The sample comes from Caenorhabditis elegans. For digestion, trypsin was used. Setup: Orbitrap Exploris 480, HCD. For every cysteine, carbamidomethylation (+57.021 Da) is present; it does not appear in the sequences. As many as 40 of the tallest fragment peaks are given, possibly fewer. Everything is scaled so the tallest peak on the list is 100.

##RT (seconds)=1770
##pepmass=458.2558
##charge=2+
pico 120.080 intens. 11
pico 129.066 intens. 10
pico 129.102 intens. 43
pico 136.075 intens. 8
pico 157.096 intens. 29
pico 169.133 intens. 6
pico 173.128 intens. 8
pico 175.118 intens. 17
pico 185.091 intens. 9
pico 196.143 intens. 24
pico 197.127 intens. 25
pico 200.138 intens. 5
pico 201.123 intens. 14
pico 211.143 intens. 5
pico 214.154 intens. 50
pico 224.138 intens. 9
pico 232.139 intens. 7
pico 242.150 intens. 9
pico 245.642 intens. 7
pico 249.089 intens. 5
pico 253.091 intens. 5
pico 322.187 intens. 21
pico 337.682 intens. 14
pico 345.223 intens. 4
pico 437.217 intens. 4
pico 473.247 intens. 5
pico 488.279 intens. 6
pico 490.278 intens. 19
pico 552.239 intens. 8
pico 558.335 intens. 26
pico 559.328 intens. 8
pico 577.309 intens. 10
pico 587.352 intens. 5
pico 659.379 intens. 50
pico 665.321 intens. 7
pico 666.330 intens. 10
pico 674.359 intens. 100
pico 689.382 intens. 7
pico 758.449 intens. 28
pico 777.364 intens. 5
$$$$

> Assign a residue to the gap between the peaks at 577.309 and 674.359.
Between the peaks lies a gap of 97.050, matching proline (P), for which the residue mass is 97.053.

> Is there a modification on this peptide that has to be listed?
No, none to report.

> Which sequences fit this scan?
QIPSPAFR
How sure: 0.95

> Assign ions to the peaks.
120.080 imm. F | 157.096 internal-PS-CO | 175.118 y1 | 185.091 internal-PS | 211.143 internal-IP | 214.154 a2 | 224.138 b2-H2O | 242.150 b2 | 245.642 y4^2 | 322.187 y2 | 337.682 y6^2 | 473.247 y4-NH3 | 490.278 y4 | 577.309 y5 | 674.359 y6

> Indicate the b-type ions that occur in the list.
b2.